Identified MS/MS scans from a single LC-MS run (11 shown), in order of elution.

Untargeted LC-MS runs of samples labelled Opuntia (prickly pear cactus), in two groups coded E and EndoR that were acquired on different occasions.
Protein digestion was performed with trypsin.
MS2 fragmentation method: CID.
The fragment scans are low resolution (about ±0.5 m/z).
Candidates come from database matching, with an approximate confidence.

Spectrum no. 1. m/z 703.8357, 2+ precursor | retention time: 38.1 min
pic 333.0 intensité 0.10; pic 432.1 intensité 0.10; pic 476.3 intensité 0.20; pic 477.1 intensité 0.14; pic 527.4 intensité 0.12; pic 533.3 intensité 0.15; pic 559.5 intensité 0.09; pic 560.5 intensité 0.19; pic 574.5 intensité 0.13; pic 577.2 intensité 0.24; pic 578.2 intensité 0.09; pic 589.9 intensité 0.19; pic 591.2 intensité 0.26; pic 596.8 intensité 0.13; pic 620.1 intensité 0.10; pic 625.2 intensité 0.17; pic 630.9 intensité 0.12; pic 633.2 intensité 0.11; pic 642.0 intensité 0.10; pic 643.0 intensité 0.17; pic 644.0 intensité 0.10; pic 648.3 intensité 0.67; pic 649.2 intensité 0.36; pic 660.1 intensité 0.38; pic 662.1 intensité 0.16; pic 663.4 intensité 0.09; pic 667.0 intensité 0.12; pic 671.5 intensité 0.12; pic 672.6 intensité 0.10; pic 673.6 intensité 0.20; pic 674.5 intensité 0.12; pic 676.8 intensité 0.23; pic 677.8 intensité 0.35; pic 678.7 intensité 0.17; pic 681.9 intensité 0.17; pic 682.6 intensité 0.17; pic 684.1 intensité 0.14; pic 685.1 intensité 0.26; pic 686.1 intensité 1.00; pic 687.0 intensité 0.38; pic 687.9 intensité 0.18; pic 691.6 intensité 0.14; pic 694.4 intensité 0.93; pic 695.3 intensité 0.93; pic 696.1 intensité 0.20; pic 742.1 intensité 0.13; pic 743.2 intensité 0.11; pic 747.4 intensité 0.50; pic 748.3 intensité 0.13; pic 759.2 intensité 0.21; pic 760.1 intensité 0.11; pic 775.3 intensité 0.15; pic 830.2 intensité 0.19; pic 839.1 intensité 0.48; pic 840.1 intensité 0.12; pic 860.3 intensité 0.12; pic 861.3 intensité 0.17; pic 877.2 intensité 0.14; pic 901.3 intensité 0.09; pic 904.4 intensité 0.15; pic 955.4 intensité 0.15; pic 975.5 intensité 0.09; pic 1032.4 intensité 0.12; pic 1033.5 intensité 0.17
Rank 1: DDNSDIVATDTIK
Confidence in the match: confident
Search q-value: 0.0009
Residues the ladder does not order: D1-S4, D10-K13
Assigned peaks: b4 = 432.1; y4 = 476.3; y5 = 577.2; y5 13C = 578.2; y6 = 648.3; y6 13C = 649.2; b6 = 660.1; p-H2O^2 = 694.4; y7 = 747.4; y7 13C = 748.3; b7 = 759.2; b7 13C = 760.1; b8 = 830.2; y8 = 860.3; y9 = 975.5

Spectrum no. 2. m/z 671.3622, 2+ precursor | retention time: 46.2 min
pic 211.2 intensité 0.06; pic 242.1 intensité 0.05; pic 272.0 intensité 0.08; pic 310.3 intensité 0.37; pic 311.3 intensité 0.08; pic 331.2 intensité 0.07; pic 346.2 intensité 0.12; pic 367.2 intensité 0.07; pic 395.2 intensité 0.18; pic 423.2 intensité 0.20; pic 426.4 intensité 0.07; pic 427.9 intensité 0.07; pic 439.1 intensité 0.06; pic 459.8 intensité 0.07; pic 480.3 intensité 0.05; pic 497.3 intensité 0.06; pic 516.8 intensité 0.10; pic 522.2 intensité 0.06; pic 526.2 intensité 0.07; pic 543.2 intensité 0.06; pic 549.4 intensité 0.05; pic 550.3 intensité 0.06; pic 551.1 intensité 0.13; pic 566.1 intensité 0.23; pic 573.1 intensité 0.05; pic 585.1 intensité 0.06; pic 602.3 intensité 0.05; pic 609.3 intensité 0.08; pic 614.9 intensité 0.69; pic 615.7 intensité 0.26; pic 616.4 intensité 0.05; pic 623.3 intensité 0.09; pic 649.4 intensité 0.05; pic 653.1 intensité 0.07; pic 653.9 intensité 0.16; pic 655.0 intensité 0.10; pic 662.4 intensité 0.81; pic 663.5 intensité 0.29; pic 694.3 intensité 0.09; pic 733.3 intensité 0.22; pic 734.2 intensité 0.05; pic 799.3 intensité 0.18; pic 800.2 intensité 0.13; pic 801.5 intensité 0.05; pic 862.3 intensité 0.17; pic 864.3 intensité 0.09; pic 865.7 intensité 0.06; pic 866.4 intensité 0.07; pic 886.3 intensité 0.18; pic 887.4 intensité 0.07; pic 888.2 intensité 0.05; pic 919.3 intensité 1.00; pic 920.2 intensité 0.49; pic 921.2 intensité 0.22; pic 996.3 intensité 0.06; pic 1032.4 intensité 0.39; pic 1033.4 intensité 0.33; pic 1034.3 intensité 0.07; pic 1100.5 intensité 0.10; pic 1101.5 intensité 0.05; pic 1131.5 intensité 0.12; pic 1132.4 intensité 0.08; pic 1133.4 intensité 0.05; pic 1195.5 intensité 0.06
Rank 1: LPVLGEC(+57.02)NIGAAK
Confidence in the match: confident
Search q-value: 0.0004
Residues the ladder does not order: C7-I9, G10-A12
Assigned peaks: b2 = 211.2; y3-NH3 = 272.0; b3 = 310.3; y4 = 346.2; y7^2 = 367.2; a4 = 395.2; b4 = 423.2; b5 = 480.3; y10^2 = 516.8; y11^2 = 566.1; b6 = 609.3; y12^2 = 614.9; p-H2O^2 = 662.4; y7 = 733.3; y7 13C = 734.2; y8 = 862.3; b8-NH3 = 866.4; y9 = 919.3; y9 13C = 920.2; b9 = 996.3; y10 = 1032.4; y11 = 1131.5; y11 13C = 1132.4; b12 = 1195.5

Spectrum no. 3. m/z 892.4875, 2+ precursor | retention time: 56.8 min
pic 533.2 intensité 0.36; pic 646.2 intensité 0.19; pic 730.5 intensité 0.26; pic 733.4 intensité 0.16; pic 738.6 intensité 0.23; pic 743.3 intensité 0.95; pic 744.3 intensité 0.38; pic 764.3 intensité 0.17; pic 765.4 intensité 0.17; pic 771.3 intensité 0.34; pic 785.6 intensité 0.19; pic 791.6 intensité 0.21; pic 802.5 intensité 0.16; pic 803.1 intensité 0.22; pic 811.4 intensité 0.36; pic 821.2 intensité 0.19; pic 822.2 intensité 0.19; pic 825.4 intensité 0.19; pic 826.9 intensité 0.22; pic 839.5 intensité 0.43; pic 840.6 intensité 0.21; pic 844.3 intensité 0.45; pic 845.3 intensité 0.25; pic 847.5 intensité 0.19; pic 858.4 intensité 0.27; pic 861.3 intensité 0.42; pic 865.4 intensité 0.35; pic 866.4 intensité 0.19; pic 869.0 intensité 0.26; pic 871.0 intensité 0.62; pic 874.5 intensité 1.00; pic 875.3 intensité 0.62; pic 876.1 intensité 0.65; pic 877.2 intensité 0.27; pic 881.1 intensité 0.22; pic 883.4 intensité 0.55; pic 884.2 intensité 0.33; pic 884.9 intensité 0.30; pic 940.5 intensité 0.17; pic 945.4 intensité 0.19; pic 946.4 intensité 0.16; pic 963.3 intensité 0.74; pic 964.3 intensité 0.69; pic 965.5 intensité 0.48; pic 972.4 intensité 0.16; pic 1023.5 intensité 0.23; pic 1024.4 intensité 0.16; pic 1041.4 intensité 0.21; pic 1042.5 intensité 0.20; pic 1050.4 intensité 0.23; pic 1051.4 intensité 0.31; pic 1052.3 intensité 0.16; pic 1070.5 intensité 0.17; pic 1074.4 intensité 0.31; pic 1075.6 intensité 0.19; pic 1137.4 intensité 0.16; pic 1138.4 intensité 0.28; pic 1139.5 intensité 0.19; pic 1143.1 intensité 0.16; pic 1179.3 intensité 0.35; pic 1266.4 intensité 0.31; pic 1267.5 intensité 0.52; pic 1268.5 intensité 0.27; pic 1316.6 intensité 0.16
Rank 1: LVGVVLEETTPEELQK
Confidence in the match: fairly confident
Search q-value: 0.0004
Residues the ladder does not order: L1-V5, L6-E7, E13-K16
Assigned peaks: y5 = 646.2; y6 = 743.3; y6 13C = 744.3; b8 = 839.5; b8 13C = 840.6; y7 = 844.3; y7 13C = 845.3; p-H2O^2 = 883.4; b9 = 940.5; y8 = 945.4; b10-H2O = 1023.5; b10-H2O 13C = 1024.4; b10 = 1041.4; y9 = 1074.4; y9 13C = 1075.6; b11 = 1138.4; b11 13C = 1139.5; b12 = 1267.5; b12 13C = 1268.5; y11 = 1316.6

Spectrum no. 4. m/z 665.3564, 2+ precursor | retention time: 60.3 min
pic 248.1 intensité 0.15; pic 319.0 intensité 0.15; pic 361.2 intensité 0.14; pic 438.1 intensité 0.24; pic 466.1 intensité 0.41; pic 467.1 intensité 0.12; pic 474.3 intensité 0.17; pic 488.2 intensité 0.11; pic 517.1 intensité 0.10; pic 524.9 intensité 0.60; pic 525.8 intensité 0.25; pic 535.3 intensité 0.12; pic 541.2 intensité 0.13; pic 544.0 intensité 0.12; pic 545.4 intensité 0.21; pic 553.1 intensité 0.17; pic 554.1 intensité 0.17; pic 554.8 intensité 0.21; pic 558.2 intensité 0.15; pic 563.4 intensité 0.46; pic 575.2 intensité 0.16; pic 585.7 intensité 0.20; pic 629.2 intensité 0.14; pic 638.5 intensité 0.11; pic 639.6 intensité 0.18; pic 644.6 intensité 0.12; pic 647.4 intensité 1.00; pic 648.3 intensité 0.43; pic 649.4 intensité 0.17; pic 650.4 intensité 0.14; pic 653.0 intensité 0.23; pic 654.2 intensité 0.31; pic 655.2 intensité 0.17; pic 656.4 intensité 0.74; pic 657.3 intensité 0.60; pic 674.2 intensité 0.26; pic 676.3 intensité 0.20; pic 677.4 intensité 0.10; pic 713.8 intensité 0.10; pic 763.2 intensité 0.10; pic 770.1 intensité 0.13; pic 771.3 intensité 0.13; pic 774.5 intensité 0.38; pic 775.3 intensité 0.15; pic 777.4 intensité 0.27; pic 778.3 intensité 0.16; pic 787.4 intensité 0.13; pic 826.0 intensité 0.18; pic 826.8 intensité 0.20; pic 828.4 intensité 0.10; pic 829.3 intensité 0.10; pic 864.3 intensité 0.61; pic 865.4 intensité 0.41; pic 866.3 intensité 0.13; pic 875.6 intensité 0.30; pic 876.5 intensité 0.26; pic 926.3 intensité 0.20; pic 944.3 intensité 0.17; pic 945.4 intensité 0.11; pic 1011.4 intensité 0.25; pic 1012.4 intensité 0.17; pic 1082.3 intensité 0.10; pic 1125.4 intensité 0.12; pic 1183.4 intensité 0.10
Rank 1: GFNFSTTTLLTK
Confidence in the match: confident
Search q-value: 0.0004
Residues the ladder does not order: G1-F2
Assigned peaks: y2 = 248.1; b3 = 319.0; y3 = 361.2; a4 = 438.1; b4 = 466.1; b4 13C = 467.1; y4 = 474.3; b5 = 553.1; y5-NH3 = 558.2; y10^2 = 563.4; y5 = 575.2; b6 = 654.2; b6 13C = 655.2; p-H2O^2 = 656.4; y6 = 676.3; y6 13C = 677.4; y7 = 777.4; y7 13C = 778.3; y8 = 864.3; y8 13C = 865.4; y9 = 1011.4; y9 13C = 1012.4; b10 = 1082.3; y10 = 1125.4; b11 = 1183.4

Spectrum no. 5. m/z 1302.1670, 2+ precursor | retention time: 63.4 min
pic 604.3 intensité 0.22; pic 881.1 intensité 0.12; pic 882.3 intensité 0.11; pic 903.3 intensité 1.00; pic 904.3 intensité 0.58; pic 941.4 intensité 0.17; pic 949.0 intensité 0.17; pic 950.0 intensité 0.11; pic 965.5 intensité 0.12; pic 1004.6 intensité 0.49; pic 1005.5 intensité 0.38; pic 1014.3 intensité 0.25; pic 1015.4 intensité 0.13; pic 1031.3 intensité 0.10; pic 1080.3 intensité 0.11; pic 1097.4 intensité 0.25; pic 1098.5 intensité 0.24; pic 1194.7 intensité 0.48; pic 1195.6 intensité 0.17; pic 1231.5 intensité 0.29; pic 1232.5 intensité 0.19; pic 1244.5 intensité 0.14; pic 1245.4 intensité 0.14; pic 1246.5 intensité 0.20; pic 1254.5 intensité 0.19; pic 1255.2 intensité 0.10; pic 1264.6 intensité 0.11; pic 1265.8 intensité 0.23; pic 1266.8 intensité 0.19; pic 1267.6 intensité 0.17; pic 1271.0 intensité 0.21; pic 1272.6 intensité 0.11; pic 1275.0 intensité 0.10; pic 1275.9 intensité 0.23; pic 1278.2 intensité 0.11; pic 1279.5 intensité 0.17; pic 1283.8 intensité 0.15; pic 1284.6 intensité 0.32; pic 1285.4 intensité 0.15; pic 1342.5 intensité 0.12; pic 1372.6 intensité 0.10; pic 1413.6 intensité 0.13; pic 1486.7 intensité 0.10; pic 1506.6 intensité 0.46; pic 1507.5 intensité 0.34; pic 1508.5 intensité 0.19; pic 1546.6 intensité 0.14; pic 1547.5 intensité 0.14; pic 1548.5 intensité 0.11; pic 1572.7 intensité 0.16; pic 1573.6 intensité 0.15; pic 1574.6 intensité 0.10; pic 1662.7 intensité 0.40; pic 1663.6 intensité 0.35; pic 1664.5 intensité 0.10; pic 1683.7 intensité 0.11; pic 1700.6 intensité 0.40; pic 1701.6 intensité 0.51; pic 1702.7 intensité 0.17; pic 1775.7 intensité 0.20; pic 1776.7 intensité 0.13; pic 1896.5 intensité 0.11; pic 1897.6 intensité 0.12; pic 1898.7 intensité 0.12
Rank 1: SKPETGEVIGVFQSLQPSDTDLGAK
Confidence in the match: fairly confident
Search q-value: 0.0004
Residues the ladder does not order: S1-K2, P3-V8, G10-V11, S14-L15, P17-D19, T20-K25
Assigned peaks: y6 = 604.3; y9 = 903.3; y9 13C = 904.3; b9 = 941.4; y10-NH3 = 1014.3; y10-NH3 13C = 1015.4; y10 = 1031.3; b11-NH3 = 1080.3; b11 = 1097.4; y23^2 = 1194.7; y12 = 1231.5; y12 13C = 1232.5; b12 = 1244.5; y13-NH3 = 1342.5; b13 = 1372.6; y14 = 1506.6; y14 13C = 1507.5; b15 = 1572.7; b15 13C = 1573.6; y16 = 1662.7; y16 13C = 1663.6; b16-NH3 = 1683.7; b16 = 1700.6; b16 13C = 1701.6; y17 = 1775.7; y17 13C = 1776.7

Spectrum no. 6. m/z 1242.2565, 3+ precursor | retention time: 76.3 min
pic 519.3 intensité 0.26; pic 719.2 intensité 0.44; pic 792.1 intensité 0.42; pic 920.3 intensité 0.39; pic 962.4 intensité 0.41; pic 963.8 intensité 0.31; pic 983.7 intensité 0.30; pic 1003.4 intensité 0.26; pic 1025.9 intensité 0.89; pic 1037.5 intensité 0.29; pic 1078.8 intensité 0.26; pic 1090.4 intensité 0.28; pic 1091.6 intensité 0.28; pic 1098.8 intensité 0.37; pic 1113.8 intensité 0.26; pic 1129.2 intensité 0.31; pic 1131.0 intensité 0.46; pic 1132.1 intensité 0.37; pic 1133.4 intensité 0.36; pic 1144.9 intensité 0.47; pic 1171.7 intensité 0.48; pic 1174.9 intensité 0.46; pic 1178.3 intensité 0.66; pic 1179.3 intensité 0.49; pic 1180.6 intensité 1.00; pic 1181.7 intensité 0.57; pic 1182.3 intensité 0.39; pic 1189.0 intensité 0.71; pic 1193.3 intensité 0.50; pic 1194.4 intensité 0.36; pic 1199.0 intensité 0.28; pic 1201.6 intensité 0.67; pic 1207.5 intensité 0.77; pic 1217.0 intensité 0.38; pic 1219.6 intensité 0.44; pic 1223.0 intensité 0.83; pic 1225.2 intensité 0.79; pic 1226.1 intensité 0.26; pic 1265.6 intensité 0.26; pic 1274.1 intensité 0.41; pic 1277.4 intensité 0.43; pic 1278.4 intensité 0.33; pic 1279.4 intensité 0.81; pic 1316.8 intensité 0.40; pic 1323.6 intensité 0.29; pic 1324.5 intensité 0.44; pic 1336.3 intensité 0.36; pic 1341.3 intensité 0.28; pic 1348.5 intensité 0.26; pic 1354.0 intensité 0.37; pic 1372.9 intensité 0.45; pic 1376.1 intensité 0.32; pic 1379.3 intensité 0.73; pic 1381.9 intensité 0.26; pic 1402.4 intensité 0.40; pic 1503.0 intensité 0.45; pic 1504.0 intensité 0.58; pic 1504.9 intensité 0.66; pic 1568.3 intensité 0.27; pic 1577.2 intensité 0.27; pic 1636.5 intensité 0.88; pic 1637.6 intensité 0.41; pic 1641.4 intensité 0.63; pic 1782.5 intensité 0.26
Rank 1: TTIQEFNDESAEPLADKMENLAVSEGGEPSFAGLK
Confidence in the match: fairly confident
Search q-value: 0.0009
Residues the ladder does not order: T1-Q4, F6-E9, S10-E12, P13-L21, A22-V23, G26-E28, P29-K35
Assigned peaks: y7 = 719.2; y10 = 962.4; y11 = 1091.6; y23^2 = 1180.6; b21^2 = 1189.0; b23-NH3^2 or b23-H2O^2 = 1265.6; b23^2 = 1274.1; y26^2 = 1324.5; y14 or b12-NH3 = 1348.5; b25^2 = 1381.9; b28^2 = 1504.0; y30^2 = 1577.2; y31^2 = 1641.4

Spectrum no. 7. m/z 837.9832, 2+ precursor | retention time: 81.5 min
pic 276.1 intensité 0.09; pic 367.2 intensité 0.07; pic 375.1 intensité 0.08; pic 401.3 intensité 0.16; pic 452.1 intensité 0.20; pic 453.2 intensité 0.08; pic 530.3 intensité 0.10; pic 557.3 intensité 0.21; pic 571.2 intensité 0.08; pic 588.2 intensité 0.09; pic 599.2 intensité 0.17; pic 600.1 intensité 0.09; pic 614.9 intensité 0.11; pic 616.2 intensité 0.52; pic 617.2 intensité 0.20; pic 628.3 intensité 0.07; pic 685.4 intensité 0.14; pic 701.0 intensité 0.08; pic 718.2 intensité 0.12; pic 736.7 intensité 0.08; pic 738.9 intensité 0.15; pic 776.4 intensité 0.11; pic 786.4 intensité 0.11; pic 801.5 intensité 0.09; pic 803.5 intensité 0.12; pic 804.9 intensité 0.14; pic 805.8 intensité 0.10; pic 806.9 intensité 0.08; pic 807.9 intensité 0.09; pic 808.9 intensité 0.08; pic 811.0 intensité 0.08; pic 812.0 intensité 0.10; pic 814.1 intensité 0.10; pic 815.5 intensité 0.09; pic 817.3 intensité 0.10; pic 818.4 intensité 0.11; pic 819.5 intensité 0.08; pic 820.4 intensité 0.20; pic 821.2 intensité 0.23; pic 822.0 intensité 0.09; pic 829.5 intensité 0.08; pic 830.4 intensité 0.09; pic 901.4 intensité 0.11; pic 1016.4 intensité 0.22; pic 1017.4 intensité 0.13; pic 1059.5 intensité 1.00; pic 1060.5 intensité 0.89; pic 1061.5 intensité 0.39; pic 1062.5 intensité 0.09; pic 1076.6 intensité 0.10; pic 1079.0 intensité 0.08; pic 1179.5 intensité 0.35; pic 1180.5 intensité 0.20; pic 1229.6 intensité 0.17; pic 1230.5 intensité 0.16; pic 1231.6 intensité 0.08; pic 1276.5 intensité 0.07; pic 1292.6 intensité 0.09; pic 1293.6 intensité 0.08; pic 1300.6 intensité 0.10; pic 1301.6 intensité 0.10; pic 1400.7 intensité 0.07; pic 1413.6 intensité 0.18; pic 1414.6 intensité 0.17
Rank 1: FQVAGLPTNINFLLK
Confidence in the match: fairly confident
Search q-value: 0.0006
Residues the ladder does not order: F1-Q2, G5-L6, P7-K15
Assigned peaks: b2 = 276.1; b3 = 375.1; y9^2 = 530.3; a6 = 588.2; b6-NH3 = 599.2; b6 = 616.2; b6 13C = 617.2; y9 = 1059.5; y11 = 1229.6; y11 13C = 1230.5; y12 = 1300.6

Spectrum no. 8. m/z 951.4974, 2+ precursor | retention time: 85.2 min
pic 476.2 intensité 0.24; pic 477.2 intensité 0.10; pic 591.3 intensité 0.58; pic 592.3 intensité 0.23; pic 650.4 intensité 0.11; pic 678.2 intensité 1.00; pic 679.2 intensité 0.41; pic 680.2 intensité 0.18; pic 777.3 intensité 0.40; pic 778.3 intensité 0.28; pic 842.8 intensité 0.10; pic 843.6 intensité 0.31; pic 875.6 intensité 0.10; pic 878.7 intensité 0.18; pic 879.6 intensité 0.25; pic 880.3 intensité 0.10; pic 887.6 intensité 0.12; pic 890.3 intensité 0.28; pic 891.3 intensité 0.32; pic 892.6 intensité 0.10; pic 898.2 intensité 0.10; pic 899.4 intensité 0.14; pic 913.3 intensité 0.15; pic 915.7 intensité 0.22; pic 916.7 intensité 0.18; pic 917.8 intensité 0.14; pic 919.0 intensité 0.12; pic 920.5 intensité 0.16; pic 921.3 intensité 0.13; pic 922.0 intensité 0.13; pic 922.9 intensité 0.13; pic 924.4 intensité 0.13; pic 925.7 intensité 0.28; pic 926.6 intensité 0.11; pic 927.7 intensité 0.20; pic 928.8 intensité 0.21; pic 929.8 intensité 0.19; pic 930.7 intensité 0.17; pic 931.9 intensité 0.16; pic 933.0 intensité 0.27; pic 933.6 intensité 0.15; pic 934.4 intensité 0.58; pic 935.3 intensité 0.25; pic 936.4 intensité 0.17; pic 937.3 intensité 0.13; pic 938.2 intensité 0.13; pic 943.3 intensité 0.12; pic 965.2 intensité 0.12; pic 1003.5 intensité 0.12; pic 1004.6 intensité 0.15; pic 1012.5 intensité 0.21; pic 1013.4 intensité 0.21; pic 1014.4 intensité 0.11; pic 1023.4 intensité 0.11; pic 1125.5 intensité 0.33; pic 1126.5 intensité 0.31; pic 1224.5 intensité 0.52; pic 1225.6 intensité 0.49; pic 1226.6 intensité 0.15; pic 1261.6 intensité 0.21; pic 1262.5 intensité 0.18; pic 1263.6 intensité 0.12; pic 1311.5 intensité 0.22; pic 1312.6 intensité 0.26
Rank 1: VLDELEEALLVSDFGPR
Confidence in the match: fairly confident
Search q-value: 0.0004
Residues the ladder does not order: V1-A8, F14-R17
Assigned peaks: y4 = 476.2; y4 13C = 477.2; y5 = 591.3; y5 13C = 592.3; y6 = 678.2; y6 13C = 679.2; y7 = 777.3; y8 = 890.3; b8 = 899.4; y9 = 1003.5; b9 = 1012.5; b10 = 1125.5; b11 = 1224.5; b11 13C = 1225.6; b12 = 1311.5

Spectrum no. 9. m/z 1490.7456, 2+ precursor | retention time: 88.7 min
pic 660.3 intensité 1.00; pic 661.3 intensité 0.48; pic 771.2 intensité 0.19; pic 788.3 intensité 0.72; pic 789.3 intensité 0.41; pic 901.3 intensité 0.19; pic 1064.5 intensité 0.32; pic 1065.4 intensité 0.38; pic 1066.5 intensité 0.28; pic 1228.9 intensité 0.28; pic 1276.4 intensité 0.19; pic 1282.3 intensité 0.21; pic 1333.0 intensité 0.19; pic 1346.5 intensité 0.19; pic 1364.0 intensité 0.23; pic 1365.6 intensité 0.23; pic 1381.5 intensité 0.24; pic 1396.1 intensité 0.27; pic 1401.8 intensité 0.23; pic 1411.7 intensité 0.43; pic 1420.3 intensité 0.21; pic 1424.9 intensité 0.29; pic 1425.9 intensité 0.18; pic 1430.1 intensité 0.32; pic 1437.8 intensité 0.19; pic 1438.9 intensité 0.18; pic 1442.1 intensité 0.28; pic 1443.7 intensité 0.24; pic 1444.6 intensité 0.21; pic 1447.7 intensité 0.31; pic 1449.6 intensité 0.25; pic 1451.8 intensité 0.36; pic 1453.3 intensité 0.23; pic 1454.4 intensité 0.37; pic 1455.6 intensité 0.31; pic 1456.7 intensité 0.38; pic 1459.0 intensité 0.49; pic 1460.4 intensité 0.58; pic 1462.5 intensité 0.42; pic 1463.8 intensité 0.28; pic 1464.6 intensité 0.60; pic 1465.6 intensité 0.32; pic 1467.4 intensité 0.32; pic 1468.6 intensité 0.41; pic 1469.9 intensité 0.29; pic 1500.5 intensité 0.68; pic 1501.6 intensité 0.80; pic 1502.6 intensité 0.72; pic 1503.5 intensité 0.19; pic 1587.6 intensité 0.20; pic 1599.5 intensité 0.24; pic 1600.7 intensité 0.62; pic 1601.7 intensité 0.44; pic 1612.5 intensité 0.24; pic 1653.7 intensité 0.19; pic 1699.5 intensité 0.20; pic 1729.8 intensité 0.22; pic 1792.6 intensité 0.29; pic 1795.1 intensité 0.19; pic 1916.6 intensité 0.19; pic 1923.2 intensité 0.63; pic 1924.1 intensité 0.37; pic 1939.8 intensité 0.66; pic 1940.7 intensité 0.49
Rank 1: SDLVLDVEGNPLEVGSEYYIQPAIGFR
Confidence in the match: fairly confident
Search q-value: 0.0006
Residues the ladder does not order: S1-L3, V4-E13, S16-Y18, P22-R27
Assigned peaks: y6 = 660.3; y6 13C = 661.3; y7-NH3 = 771.2; y7 = 788.3; y7 13C = 789.3; y8 = 901.3; y9 = 1064.5; y24^2 = 1333.0; b13 = 1381.5; y12 = 1443.7; y12 13C = 1444.6; b14-H2O = 1462.5; y13 = 1500.5; y14 = 1599.5; b18 = 1916.6

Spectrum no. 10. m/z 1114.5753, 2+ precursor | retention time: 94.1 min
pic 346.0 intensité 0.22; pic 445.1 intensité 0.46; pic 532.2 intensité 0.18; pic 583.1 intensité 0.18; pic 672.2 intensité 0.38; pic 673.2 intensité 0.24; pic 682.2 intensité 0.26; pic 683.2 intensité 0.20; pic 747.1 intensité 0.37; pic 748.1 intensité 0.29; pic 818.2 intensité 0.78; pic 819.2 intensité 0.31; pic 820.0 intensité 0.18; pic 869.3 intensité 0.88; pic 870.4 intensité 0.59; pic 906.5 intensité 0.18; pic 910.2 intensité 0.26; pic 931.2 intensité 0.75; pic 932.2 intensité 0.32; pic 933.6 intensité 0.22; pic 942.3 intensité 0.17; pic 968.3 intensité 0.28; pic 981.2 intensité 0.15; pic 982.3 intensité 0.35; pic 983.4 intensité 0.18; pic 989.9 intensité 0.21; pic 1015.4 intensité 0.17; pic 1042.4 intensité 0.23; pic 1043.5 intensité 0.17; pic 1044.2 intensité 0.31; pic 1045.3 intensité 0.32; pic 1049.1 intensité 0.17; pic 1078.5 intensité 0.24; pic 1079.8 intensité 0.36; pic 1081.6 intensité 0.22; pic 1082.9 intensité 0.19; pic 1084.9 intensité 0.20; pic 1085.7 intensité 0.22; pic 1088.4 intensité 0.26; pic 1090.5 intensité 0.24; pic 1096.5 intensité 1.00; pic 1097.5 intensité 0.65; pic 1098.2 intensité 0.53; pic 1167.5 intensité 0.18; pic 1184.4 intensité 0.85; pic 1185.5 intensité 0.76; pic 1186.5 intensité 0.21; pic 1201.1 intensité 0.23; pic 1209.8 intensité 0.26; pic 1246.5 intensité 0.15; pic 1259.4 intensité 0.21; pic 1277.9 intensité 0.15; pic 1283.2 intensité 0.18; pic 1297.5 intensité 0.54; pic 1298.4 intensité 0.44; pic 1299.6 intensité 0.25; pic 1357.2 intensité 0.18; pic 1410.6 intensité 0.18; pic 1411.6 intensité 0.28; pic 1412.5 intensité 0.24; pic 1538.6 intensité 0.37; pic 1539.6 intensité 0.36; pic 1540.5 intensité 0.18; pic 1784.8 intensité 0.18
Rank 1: (+42.01)-ATMVSSAGALLAMLGENHTALK
Confidence in the match: confident
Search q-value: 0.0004
Residues the ladder does not order: A1-M3, S6-A7, A12-M13, G15-K22
Assigned peaks: b3 = 346.0; b4 = 445.1; b5 = 532.2; b7-H2O = 672.2; b8 = 747.1; b9 = 818.2; b9 13C = 819.2; y8 = 869.3; y8 13C = 870.4; b10 = 931.2; b10 13C = 932.2; y9 = 982.3; y9 13C = 983.4; b11 = 1044.2; y11-NH3 = 1167.5; y11 = 1184.4; y11 13C = 1185.5; b13 = 1246.5; y12 = 1297.5; y12 13C = 1298.4; y13 = 1410.6; y15 = 1538.6; y15 13C = 1539.6

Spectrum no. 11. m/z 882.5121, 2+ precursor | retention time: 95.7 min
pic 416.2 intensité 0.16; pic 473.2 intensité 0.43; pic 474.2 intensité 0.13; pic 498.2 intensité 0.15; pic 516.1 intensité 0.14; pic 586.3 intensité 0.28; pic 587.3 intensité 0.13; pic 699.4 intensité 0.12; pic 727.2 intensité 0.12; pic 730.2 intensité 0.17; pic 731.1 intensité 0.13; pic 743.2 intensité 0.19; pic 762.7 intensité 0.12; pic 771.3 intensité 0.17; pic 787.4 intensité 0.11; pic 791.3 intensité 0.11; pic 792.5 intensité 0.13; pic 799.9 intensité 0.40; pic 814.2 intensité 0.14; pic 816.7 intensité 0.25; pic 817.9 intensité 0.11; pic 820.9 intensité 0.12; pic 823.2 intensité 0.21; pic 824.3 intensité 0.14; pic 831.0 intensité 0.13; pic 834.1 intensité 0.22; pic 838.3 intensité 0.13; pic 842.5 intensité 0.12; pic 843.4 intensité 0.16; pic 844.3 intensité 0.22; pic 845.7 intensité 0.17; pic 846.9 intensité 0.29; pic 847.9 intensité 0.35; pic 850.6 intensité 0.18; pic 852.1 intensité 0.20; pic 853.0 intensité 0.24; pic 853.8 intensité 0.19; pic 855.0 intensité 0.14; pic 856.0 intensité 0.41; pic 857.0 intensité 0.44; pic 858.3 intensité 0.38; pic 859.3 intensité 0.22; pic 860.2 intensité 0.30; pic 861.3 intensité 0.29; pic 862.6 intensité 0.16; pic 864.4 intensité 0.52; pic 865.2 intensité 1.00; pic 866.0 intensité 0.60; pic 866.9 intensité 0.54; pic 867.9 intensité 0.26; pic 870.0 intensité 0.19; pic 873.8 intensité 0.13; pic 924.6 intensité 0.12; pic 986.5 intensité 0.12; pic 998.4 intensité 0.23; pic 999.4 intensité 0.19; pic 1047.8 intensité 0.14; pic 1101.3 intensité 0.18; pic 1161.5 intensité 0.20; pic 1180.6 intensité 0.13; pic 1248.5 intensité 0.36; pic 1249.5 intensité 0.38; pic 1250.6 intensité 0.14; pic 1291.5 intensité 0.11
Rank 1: STITISYIDAILGAVVK
Confidence in the match: fairly confident
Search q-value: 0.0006
Residues the ladder does not order: S1-I5, I8-A10, A14-K17
Assigned peaks: y4 = 416.2; y5 = 473.2; y5 13C = 474.2; b5-H2O = 498.2; b5 = 516.1; y6 = 586.3; y6 13C = 587.3; y7 = 699.4; y10 = 998.4; y11 = 1161.5; y12 = 1248.5